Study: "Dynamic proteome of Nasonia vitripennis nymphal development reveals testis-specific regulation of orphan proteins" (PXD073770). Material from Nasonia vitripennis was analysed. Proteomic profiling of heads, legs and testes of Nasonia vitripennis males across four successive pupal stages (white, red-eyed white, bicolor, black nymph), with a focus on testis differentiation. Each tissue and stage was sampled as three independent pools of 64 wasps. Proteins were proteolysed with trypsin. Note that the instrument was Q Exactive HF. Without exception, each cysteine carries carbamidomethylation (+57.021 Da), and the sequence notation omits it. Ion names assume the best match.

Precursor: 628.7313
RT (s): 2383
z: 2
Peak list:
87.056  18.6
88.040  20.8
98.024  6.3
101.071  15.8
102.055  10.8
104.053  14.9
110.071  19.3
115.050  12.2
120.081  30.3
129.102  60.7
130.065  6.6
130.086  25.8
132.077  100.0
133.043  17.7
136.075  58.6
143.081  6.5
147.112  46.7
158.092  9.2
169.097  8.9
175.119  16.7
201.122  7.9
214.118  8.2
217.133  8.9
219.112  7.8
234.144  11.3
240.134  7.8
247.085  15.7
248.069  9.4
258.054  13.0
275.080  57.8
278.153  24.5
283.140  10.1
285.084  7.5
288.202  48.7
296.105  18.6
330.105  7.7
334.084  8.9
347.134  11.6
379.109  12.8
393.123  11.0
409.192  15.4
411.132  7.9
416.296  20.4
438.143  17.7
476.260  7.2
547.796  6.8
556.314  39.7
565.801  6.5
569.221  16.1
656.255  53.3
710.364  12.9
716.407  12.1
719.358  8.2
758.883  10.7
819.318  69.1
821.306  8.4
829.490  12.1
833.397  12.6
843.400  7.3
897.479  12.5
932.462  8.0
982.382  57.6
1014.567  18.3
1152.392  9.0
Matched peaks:
- a1, 87.056
- immonium M, 104.053
- y1-H2O, 129.102
- y1-NH3, 130.086
- immonium C(cam), 133.043
- immonium Y, 136.075
- y1, 147.112
- a2, 247.085
- b2-NH3, 258.054
- b2, 275.080
- y2, 278.153
- internal-SCM, 379.109
- internal-YSC-H2O, 393.123
- y3, 409.192
- internal-YSC, 411.132
- b3, 438.143
- y4, 569.221
- y5, 656.255
- y6, 819.318
- y7, 982.382
ID: NCYYSCMMK, 0.99
Molecular formula: C51H77N13O16S4
Explained intensity: 49%
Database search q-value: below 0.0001
Protein match: Putative odorant binding protein 9 (OBP09, G8B1L4)
Taxon: Nasonia vitripennis
Order taken from the database: N1-C2